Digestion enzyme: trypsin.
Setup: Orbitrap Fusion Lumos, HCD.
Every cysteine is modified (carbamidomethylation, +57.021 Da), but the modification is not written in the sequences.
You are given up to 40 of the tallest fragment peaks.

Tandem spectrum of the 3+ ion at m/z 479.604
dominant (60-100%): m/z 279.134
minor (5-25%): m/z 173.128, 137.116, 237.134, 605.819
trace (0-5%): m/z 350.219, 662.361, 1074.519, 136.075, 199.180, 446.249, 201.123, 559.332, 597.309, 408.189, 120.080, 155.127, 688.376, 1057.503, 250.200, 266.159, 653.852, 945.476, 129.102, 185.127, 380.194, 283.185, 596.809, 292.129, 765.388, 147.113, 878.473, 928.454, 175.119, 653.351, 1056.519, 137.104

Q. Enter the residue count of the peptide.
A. Residues: 11.

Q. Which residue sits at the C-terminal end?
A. That is lysine (K).

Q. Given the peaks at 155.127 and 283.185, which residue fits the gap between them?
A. The gap comes to 128.058. The residue that fits is glutamine (Q), residue mass 128.059.

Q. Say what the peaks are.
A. immonium Y = 136.08, y1-H2O = 137.12, y1 = 155.13, a2 = 199.18, y2-NH3 = 266.16, y2 = 283.19, y3 = 446.25, y4 = 559.33, y9-H2O^2+ = 596.81, y9-NH3^2+ = 597.31, y9^2+ = 605.82, y10-H2O^2+ = 653.35, y10-NH3^2+ = 653.85, y10^2+ = 662.36, y5 = 688.38, b7 = 878.47, y7-NH3 = 928.45, y7 = 945.48, y8-H2O = 1056.52, y8-NH3 = 1057.50, y8 = 1074.52

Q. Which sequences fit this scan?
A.
1. ILK(+8.01)EEQELYQK(+8.01) (prob. 0.99)

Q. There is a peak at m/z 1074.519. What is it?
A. The ion observed at m/z 1074.519 is y8. It represents the last 8 residues (EEQELYQK), charge 1+.

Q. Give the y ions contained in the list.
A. y1, y2, y3, y4, y5, y7, y8, y9 and y10.

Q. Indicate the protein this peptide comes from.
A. Unconventional myosin-VI (MYO6, Q9UM54), residues 488 to 498.

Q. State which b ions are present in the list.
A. b7.